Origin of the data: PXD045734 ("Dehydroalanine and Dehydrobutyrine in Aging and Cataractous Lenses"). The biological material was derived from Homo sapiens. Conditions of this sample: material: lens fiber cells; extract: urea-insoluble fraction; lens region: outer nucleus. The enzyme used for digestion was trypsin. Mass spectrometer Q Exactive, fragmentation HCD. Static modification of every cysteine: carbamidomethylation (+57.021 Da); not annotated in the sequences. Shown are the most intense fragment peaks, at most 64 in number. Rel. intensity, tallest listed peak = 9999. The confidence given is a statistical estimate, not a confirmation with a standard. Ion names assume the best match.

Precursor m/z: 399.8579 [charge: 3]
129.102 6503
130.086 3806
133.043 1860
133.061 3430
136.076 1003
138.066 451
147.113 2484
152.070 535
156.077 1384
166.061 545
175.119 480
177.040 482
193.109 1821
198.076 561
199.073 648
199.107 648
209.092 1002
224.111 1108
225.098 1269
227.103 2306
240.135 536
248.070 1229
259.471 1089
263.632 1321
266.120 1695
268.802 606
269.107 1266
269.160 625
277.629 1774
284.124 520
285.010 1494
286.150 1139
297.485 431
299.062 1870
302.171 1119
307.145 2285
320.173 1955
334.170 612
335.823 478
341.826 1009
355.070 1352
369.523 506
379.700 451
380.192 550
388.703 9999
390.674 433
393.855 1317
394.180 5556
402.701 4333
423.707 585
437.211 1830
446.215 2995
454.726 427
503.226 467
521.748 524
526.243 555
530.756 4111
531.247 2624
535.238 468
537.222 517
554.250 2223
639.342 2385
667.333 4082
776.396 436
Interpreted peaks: 129.102 y(1)-H2O, 130.086 y(1)-NH3, 133.043 imm C(cam), 147.113 y(1), 266.120 y(4)++, 269.107 b(2), 277.629 b(4)++, 307.145 y(2), 334.170 b(5)++, 380.192 internal EIH, 393.855 precursor-H2O+++, 394.180 y(3), 402.701 b(6)++, 437.211 b(7)-H2O++, 446.215 b(7)++, 521.748 y(8)-H2O++, 530.756 y(8)++, 537.222 b(4)-NH3, 554.250 b(4), 639.342 a(5), 667.333 b(5)
Leading candidate: HMREIHSCK
Estimated confidence: near certain
Lower-ranked matches: none
Mods: only the fixed ones
Formula: C48H80N18O14S2
Calculated mass: 1196.5543 Da
Mass error: -2.0 ppm
Backbone bonds with an ion: 7 of 8
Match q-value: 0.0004
From protein: Gamma-crystallin S (CRYGS, P22914)
Location: 123-131
Precursor neutral mass: 1196.552 Da
Order not shown by the fragments: R3-E4